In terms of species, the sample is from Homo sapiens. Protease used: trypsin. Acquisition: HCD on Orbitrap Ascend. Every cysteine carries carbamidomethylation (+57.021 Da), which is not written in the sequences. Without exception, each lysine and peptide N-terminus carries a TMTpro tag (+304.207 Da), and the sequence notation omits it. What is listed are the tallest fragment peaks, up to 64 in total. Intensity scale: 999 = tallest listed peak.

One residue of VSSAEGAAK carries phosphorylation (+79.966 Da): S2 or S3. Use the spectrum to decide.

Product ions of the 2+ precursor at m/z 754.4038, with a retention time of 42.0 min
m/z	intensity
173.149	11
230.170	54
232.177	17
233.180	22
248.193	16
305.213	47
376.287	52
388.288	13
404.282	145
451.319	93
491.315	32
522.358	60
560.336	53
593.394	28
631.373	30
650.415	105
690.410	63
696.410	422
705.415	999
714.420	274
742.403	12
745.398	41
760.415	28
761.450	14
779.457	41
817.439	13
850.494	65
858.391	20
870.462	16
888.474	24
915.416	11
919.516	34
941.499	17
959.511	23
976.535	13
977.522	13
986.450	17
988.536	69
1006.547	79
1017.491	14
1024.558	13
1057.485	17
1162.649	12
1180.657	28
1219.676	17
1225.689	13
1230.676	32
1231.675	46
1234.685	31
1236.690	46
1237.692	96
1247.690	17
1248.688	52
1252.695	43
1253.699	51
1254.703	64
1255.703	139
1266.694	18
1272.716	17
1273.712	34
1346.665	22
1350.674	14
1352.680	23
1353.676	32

S3 fits b2 at 491.315 and y7 at 1017.491; the alternative, S2, fails to. Position of the modification: S3. Written out: VSS[Phospho]AEGAAK.

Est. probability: 99%
Fragment ions: 305.21 (cleaved tag), 376.29 (a1), 404.28 (b1), 451.32 (y1), 491.32 (b2), 522.36 (y2), 560.34 (b3-H3PO4), 593.39 (y3), 631.37 (b4-H3PO4), 650.42 (y4), 705.42 (parent-H3PO4++), 745.40 (parent-H2O++), 760.42 (b5-H3PO4), 761.45 (y5-H2O), 779.46 (y5), 817.44 (b6-H3PO4), 850.49 (y6), 858.39 (b5), 888.47 (b7-H3PO4), 915.42 (b6), 919.52 (y7-H3PO4), 959.51 (b8-H3PO4), 986.45 (b7), 1006.55 (y8-H3PO4), 1017.49 (y7), 1057.49 (b8)